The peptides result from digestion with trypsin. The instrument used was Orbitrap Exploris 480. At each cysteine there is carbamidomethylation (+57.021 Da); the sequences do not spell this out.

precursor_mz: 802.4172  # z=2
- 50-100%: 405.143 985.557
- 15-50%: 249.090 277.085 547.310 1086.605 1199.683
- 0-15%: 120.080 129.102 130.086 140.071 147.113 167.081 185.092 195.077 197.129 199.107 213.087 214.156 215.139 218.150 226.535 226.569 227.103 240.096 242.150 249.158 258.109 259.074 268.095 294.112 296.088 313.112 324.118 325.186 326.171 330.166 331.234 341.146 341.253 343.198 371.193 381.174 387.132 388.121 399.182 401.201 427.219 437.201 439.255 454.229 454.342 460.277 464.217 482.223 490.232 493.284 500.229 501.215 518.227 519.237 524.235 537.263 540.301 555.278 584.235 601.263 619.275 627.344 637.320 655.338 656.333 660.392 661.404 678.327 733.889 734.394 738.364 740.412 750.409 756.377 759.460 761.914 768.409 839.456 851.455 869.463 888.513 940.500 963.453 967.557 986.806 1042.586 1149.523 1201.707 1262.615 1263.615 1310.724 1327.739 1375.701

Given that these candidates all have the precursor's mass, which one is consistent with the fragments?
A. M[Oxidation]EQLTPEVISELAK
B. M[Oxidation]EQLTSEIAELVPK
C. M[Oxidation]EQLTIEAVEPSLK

Option A.

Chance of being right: 99%
Fragment assignments: y9 (985.557); b3 (405.143); y10 (1086.605); b2 (277.085); y11 (1199.683); y5 (547.310); a2 (249.090); int. PEV (326.171); b4 (518.227); y1-H2O (129.102); b3-CH4SO (341.146); y6 (660.392); y2 (218.150); y7 (759.460); int. PEVI (439.255); b2-H2O (259.074); int. QLT-H2O (325.186); b5-H2O (601.263); b5 (619.275); y1 (147.113); b4-CH4SO (454.229); y12 (1327.739); y9++ (493.284); y4 (460.277); y12-NH3 (1310.724); b3-NH3 (388.121); b3-H2O (387.132); int. QL (242.150); int. PE (227.103); y3 (331.234); int. QLT (343.198); a4 (490.232); b5-CH4SO (555.278); b2-CH4SO (213.087); int. LT-H2O (197.129); int. TPEV (427.219); int. ISE (330.166); int. QL-CO (214.156); int. EQ (258.109); y1-NH3 (130.086); int. TP (199.107); int. EQ-H2O (240.096); int. SELA (401.201); int. LT (215.139); int. EQL (371.193)
Apparently also in the isolation window: KVIIWGIDEWSTR (2+), giving b3 (341.253); b4 (454.342); y8 (963.453); y10 (1262.615); y11 (1375.701)